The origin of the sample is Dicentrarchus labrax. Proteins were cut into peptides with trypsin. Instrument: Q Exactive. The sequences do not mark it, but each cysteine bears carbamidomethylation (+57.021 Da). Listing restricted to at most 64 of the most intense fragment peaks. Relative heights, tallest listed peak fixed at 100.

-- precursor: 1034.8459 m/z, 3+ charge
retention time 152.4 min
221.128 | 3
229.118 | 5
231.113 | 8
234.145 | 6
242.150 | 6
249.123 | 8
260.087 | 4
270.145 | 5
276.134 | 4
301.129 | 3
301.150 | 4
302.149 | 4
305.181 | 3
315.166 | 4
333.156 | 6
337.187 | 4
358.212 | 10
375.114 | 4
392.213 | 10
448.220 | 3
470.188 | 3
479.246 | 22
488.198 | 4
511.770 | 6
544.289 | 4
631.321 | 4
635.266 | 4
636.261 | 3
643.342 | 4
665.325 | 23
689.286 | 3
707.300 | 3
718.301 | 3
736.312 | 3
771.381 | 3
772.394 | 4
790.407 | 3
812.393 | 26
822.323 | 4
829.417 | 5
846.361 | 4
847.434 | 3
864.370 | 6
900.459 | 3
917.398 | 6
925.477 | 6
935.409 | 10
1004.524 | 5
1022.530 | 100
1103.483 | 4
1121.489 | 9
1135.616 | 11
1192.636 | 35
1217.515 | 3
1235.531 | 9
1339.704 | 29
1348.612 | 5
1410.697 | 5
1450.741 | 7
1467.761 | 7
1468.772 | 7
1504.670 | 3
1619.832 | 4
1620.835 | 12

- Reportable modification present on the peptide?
  No, there is none to report.

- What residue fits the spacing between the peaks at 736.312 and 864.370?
  The spacing of 128.058 matches glutamine (Q), whose residue mass is 128.059.

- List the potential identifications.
  LDSGDFTQAWGGISSLQFGLPLFWSSASK (confidence 0.99)

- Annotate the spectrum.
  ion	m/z
y9	1022.53
y11	1192.64
y12	1339.70
y7	812.39
y6	665.33
y5	479.25
y10	1135.62
int(PLF)	358.21
b9	935.41
y4	392.21
b10	1121.49
b12	1235.53
int(FT-H2O)	231.11
int(FT)	249.12
y13-NH3	1450.74
y13 M+1	1468.77
y13	1467.76
y9^2+	511.77
y2	234.15
int(LQ)	242.15
b8	864.37
y8	925.48
b9-H2O	917.40
int(QFG)	333.16
b2	229.12
b13	1348.61
y9-H2O	1004.52
b5	488.20
int(DSGD)	375.11
int(DSG)	260.09
b6	635.27
int(TQA)	301.15
b8-H2O	846.36
int(QF)	276.13
b10-H2O	1103.48
int(GGIS)	315.17
int(PLFWS)	631.32
int(PLFW)	544.29
b7-H2O	718.30
y3	305.18
b5-H2O	470.19
int(FTQA)	448.22
b12-H2O	1217.52
int(WGG)	301.13
b7	736.31
int(FT-CO)	221.13
b15-H2O	1504.67

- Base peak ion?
  The signal at m/z 1022.530 corresponds to y9, namely the last 9 residues (PLFWSSASK), charge 1+.

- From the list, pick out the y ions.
  y2, y3, y4, y5, y6, y7, y8, y9, y10, y11, y12 and y13.

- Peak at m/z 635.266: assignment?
  At m/z 635.266 the ion is b6, which denotes the first 6 residues (LDSGDF), charge 1+.